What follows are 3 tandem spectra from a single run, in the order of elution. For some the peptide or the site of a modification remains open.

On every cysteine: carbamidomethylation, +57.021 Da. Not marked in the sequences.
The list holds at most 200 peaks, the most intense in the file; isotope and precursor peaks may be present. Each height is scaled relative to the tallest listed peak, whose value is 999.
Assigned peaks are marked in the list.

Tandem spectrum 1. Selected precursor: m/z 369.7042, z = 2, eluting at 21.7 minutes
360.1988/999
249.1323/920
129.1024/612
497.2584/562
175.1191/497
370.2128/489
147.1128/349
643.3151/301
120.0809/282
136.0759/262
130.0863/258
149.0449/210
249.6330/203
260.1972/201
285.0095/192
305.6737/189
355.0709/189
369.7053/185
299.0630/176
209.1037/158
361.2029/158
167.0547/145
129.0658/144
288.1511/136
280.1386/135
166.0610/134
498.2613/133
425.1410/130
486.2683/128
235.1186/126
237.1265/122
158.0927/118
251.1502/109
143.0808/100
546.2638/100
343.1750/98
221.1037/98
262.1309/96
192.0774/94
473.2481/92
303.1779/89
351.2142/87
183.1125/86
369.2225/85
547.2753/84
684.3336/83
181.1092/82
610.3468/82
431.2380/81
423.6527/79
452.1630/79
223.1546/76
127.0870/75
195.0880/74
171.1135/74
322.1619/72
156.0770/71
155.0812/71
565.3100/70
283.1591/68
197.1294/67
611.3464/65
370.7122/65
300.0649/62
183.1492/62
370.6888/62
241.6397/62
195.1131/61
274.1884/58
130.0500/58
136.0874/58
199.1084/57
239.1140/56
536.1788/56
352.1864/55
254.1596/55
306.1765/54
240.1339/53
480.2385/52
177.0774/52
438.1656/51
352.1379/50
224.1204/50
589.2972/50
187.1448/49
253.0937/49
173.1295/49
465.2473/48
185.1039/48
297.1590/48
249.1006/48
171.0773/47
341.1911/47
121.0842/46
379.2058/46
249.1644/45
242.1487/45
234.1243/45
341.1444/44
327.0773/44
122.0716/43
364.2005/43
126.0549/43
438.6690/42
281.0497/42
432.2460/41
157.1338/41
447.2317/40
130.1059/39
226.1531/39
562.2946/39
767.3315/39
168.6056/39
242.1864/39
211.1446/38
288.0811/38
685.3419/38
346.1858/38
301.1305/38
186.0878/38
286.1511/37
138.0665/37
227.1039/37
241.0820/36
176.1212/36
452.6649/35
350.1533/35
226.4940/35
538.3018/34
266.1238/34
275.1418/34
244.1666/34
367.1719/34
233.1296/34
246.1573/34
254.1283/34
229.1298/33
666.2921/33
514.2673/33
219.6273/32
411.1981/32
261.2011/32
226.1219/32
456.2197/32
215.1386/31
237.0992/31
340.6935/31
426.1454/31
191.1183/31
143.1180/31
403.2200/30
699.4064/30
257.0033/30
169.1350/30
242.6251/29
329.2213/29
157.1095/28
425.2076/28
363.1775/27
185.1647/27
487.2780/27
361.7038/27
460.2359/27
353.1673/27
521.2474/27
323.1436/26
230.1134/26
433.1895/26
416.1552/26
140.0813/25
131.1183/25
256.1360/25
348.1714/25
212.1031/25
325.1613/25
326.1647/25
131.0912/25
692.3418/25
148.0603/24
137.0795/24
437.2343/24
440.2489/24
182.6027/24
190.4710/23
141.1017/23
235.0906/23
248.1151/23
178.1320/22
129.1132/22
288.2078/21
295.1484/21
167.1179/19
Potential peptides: unknown

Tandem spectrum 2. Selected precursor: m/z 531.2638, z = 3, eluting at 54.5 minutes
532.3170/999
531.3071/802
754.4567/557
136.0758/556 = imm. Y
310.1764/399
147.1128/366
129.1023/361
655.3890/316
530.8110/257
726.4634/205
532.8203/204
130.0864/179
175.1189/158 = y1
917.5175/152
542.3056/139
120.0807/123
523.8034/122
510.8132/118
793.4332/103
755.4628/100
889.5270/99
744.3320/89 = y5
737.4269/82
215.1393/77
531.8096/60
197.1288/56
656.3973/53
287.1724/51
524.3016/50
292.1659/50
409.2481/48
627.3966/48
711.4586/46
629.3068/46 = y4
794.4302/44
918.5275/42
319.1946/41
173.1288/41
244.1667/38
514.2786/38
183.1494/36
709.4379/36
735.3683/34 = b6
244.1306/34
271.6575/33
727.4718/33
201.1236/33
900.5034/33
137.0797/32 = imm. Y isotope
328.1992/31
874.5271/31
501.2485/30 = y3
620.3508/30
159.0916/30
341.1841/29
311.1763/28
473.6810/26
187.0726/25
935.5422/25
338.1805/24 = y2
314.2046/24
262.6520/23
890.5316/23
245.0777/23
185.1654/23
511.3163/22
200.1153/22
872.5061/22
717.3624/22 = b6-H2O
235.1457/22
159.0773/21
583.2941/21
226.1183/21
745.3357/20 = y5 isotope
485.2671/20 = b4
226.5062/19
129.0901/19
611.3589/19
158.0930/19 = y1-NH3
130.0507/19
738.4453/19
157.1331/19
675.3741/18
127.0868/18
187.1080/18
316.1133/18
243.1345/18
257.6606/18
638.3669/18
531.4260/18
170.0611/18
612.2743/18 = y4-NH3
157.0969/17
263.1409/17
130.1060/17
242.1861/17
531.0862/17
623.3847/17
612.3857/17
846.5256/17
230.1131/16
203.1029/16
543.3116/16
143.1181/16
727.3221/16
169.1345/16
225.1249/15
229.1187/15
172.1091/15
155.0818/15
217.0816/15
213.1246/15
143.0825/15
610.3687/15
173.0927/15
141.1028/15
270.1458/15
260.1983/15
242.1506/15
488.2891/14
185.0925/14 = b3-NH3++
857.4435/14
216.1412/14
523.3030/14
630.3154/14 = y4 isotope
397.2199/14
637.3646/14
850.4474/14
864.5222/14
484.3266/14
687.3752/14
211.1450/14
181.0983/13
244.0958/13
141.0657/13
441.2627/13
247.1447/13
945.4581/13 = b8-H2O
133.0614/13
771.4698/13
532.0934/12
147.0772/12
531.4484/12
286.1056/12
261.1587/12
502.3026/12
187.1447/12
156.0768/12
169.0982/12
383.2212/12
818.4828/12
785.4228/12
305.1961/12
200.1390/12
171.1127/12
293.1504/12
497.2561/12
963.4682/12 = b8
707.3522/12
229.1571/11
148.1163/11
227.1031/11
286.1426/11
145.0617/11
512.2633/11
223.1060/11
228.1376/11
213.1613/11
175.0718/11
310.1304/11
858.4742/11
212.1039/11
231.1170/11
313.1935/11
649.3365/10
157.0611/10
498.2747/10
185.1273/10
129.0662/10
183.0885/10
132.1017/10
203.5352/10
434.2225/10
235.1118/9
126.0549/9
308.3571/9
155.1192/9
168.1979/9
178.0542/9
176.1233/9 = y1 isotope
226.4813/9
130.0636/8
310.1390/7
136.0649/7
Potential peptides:
1. KEQVYSIDQYYR	highly likely
PTMs: none
Formula: C72H106N18O23

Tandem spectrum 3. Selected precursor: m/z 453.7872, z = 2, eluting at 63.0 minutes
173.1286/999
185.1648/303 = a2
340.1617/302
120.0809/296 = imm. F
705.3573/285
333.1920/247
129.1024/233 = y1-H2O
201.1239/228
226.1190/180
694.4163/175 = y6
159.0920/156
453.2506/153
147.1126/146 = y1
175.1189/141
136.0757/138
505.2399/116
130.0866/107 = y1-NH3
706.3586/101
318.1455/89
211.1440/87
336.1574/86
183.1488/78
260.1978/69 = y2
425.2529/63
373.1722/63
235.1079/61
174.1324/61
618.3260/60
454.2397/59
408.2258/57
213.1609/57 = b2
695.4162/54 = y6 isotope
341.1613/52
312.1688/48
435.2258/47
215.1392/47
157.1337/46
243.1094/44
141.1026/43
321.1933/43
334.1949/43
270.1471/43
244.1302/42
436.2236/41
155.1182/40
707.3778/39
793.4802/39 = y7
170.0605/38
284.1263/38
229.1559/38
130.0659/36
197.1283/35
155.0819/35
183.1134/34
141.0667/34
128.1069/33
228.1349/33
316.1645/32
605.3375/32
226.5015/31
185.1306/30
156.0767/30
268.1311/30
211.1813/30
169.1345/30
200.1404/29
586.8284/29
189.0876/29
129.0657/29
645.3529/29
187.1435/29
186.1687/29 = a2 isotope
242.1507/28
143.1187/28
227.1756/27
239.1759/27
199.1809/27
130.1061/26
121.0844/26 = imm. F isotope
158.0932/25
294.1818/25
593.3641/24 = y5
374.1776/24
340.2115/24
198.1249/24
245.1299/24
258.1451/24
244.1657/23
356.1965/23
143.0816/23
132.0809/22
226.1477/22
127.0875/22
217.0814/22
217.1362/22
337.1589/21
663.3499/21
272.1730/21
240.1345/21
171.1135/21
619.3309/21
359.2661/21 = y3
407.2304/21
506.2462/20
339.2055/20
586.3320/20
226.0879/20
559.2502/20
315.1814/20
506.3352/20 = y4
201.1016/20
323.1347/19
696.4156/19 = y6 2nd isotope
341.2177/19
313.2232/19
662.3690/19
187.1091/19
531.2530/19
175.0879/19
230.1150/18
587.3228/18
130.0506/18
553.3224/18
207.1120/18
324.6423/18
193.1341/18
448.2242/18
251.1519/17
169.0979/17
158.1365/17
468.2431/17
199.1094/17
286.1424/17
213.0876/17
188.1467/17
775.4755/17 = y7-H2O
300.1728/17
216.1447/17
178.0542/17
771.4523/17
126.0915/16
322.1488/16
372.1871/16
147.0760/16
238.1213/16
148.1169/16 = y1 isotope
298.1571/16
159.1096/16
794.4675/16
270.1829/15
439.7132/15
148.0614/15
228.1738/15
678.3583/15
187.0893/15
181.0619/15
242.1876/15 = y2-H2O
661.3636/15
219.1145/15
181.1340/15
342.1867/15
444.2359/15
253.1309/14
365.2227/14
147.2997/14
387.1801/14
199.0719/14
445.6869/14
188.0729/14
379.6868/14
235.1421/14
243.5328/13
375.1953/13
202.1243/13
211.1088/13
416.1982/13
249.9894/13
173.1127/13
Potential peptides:
1. LVTSFVLK	almost certain
PTMs: none
Formula: C44H75N9O11

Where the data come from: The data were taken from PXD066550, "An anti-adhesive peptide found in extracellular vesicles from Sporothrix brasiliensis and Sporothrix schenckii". Species sampled: Sporothrix sp. EVs lyophilized, bead-lysed in 8 M urea, reduced (DTT), alkylated (iodoacetamide), trypsin-digested, stage-tip desalted; nanoLC C18 90-min gradient on Orbitrap Exploris 480, DDA with HCD. Proteins were proteolysed with trypsin. Acquisition details: instrument Orbitrap Exploris 480, fragmentation HCD.